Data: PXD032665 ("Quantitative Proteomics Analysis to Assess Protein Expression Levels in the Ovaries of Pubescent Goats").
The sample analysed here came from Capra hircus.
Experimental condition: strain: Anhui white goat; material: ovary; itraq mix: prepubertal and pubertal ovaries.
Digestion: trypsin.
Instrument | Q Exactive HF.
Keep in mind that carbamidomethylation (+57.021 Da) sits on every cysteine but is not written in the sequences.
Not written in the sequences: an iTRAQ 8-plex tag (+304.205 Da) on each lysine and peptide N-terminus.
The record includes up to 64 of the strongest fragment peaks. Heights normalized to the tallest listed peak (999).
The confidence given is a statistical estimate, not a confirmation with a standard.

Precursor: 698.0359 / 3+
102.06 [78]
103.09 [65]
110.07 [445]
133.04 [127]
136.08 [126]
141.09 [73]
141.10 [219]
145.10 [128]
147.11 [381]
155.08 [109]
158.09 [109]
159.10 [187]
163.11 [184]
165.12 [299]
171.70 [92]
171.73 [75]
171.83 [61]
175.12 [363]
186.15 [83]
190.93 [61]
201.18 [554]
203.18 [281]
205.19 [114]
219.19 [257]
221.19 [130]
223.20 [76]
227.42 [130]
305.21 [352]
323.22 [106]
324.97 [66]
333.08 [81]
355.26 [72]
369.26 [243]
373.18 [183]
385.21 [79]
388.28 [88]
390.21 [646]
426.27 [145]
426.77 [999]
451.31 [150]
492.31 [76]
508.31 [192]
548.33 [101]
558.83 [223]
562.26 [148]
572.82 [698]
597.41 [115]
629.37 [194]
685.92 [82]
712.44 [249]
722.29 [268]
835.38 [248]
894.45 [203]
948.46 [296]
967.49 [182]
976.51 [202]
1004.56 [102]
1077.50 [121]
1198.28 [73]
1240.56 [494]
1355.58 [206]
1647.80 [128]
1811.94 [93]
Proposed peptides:
  KDYELLCGDNTR (confidence 0.99)
Mods: only the fixed ones | Monoisotopic mass: 2091.0880 Da | Precursor error: -1.0 ppm | Backbone bonds with an ion: 9 of 11 | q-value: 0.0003 | Observed mass: 2091.086 Da
Marked peaks: y1 = 175.12; y3 = 390.21; y5 = 562.26; y6 = 722.29; y7 = 835.38; y8 = 948.46; y9 = 1077.50; y10 = 1240.56; y11 = 1355.58; b1++ = 369.26; b2++ = 426.77; b3++ = 508.31; b4++ = 572.82; b5++ = 629.37; b6++ = 685.92; y1-NH3 = 158.09; y3-NH3 = 373.18; imm(E) = 102.06; imm(C(cam)) = 133.04; imm(Y) = 136.08; cleaved tag = 305.21